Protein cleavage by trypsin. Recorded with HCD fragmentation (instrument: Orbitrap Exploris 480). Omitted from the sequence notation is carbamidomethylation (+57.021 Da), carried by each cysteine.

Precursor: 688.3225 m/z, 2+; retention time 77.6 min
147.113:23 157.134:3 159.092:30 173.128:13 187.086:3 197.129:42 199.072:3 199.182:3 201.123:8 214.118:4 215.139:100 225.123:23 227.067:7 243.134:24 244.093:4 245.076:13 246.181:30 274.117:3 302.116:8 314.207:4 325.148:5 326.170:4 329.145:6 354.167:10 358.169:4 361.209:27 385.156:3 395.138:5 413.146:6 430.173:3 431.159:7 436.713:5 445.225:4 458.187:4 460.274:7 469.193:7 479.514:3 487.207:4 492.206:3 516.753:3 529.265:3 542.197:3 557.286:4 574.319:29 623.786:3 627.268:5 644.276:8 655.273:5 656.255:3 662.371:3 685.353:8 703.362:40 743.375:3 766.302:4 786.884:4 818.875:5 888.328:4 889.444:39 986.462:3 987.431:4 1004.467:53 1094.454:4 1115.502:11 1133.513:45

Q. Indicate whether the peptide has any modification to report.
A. None.

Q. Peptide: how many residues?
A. Number of residues: 11.

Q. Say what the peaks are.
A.
* 147.113 = y1+
* 159.092 = imm(W)
* 214.118 = int. NV
* 215.139 = a2+
* 225.123 = b2-H2O+
* 227.067 = int. ED-H2O
* 243.134 = b2+
* 244.093 = int. EN
* 245.076 = int. ED
* 246.181 = y2+
* 274.117 = int. DW-CO
* 302.116 = int. DW
* 329.145 = int. NVD
* 354.167 = b3-H2O+
* 361.209 = y3+
* 413.146 = int. EDW-H2O
* 430.173 = int. WEN
* 431.159 = int. EDW
* 436.713 = y7-NH3++
* 445.225 = y7++
* 458.187 = int. ENVD
* 460.274 = y4+
* 469.193 = b4-H2O+
* 487.207 = b4+
* 574.319 = y5+
* 655.273 = b5-H2O+
* 685.353 = y6-H2O+
* 703.362 = y6+
* 889.444 = y7+
* 986.462 = y8-H2O+
* 1004.467 = y8+
* 1115.502 = y9-H2O+
* 1133.513 = y9+

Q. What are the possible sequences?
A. ELEDWENVDVK, confident

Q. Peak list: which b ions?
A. b2 and b4.